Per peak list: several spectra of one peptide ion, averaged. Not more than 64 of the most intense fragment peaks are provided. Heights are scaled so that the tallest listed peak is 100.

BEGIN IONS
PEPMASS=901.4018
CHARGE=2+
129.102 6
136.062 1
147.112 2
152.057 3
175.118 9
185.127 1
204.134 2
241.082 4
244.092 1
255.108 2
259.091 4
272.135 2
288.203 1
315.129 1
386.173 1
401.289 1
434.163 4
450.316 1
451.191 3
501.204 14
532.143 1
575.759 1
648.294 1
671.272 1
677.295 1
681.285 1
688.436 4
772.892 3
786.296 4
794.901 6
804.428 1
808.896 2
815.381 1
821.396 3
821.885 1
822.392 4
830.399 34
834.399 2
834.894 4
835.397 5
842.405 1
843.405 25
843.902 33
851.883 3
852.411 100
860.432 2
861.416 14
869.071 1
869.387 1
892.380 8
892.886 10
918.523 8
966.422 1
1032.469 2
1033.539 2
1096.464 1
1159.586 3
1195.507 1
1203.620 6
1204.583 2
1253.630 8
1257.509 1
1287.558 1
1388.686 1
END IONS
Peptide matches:
- DRGGDTS(+79.97)DTESSIIIR (fair, 75%)
- DRGGDT(+79.97)SDTESSIIIR (speculative, 20%)
The doubt is over which residue is modified.
Organism: Mus musculus
Peak annotations (best match): {"y1": 175.118, "y2": 288.203, "y3": 401.289, "y6": 688.436, "y8": 918.523, "y9": 1033.539, "y15 2+": 843.902, "b2": 272.135, "b4": 386.173, "b5": 501.204, "y11-H3PO4": 1203.620, "y15-H3PO4 2+": 794.901, "y15-H2O 2+": 834.894, "b2-NH3": 255.108, "b7-H3PO4": 671.272, "b8-H3PO4": 786.296, "precursor-H3PO4 2+": 852.411, "precursor-H2O 2+": 892.380, "precursor-NH3 2+": 892.886, "y15-H2O 2+ 13C": 835.397}

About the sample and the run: The sample under study is from Mus musculus. Fragmentation technique: HCD.